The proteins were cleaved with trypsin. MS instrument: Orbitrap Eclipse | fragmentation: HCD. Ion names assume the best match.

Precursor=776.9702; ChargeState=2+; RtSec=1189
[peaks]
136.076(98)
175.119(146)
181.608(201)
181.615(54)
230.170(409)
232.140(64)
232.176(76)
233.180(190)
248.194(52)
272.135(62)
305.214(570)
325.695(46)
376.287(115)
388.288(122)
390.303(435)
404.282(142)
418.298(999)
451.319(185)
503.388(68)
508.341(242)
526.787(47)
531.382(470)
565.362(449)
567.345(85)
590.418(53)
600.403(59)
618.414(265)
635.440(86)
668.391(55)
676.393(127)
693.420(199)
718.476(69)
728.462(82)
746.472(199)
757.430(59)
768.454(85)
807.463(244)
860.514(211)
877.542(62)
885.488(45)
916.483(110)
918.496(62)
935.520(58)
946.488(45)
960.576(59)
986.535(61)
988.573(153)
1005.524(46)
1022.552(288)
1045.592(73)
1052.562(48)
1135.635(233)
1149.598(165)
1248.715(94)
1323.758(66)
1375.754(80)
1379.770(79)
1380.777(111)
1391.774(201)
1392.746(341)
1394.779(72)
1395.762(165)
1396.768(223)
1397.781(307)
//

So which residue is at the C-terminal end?
K, lysine.

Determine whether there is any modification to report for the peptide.
Yes. Modification list: a TMTpro tag on the N-terminus and a TMTpro tag on K9.

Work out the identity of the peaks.
451.319 y_1, 508.341 y_2, 565.362 y_3, 693.420 y_4, 807.463 y_5, 935.520 y_6, 1022.552 y_7, 1135.635 y_8, 418.298 b_1, 531.382 b_2, 618.414 b_3, 746.472 b_4, 860.514 b_5, 988.573 b_6, 1045.592 b_7, 676.393 y_4-NH3, 918.496 y_6-NH3, 1005.524 y_7-NH3, 600.403 b_3-H2O, 728.462 b_4-H2O, 390.303 a_1, 503.388 a_2, 590.418 a_3, 718.476 a_4, 960.576 a_6, 768.454 p-NH3²⁺, 305.214 cleaved tag

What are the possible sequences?
[+304.2071]-LLSQNQGGK[+304.2071], probability 0.99

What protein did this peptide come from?
Glutathione S-transferase P (GSTP1, P09211), residues 133 to 141.

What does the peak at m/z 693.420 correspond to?
The peak at m/z 693.420 belongs to y_4, i.e. the last 4 residues (QGGK), charge 1+.

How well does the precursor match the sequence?
The expected m/z is 776.9688, making the error +1.8 ppm.

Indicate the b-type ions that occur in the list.
b1, b2, b3, b4, b5, b6 and b7.